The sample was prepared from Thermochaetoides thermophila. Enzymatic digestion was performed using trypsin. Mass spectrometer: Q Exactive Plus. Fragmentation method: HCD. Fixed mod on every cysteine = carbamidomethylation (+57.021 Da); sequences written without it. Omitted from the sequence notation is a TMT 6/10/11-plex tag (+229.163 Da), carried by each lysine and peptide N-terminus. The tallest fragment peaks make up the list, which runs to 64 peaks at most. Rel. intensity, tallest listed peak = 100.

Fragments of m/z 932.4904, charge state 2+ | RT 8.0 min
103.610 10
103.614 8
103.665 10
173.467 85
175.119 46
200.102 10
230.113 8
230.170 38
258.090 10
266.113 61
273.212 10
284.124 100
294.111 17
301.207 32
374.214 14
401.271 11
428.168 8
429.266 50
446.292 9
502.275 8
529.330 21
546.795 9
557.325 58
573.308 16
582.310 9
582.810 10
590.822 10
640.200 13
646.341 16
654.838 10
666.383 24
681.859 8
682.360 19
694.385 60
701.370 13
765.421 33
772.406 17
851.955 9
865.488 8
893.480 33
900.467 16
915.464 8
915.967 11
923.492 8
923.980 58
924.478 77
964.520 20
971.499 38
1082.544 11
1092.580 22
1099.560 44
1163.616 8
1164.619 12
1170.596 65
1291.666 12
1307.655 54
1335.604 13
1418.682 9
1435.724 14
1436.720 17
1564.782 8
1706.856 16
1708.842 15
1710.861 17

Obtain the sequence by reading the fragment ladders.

Neutral precursor mass: 1862.966 Da, from m/z 932.4904 at charge 2+.

y ladder, read from the C-terminal end, beginning with water plus a proton (19.018):
y1 175.119: +156.101 = R
y3 374.214: +199.095 = a mass that would fit A + Q
y4 502.275: +128.061 = Q
y5 573.308: +71.033 = A
y6 701.370: +128.062 = Q
y7 772.406: +71.036 = A
y8 900.467: +128.061 = Q
y9 971.499: +71.032 = A
y10 1099.560: +128.061 = Q
y11 1170.596: +71.036 = A
y12 1307.655: +137.059 = H
y13 1435.724: +128.069 = Q
MH+ - last y ion: 428.25 = a mass that would fit A + Q, after taking off the terminal +229.16

b series, N-terminal end first, starting from the mass of a proton (1.007):
b1 301.207: +300.200 = A with the terminal +229.16
b2 429.266: +128.059 = Q
b3 557.325: +128.059 = Q
b4 694.385: +137.060 = H
b5 765.421: +71.036 = A
b6 893.480: +128.059 = Q
b7 964.520: +71.040 = A
b8 1092.580: +128.060 = Q
b9 1163.616: +71.036 = A
b10 1291.666: +128.050 = Q

The steps fix AQQHAQAQAQAQ{199.095}R, where a mass stands for residues that they leave open.

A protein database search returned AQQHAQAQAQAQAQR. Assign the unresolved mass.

199.095: AQ, 199.096 by calculation
Calculated mass 1862.966 Da; observed 1862.966 Da.

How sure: 99%
Fragment annotation: {"175.119": "y1", "200.102": "internal AQ", "230.170": "intact tag", "273.212": "a1", "301.207": "b1", "374.214": "y3", "401.271": "a2", "429.266": "b2", "502.275": "y4", "529.330": "a3", "546.795": "b8^2+", "557.325": "b3", "573.308": "y5", "582.310": "b9^2+", "582.810": "b9^2+ 13C", "646.341": "b10^2+", "681.859": "b11^2+", "694.385": "b4", "701.370": "y6", "765.421": "b5", "772.406": "y7", "865.488": "a6", "893.480": "b6", "900.467": "y8", "923.492": "p-18^2+", "923.980": "p-17^2+", "924.478": "p-17^2+ 13C", "964.520": "b7", "971.499": "y9", "1082.544": "y10-17", "1092.580": "b8", "1099.560": "y10", "1163.616": "b9", "1164.619": "b9 13C", "1170.596": "y11", "1291.666": "b10", "1307.655": "y12", "1418.682": "y13-17", "1435.724": "y13", "1436.720": "y13 13C"}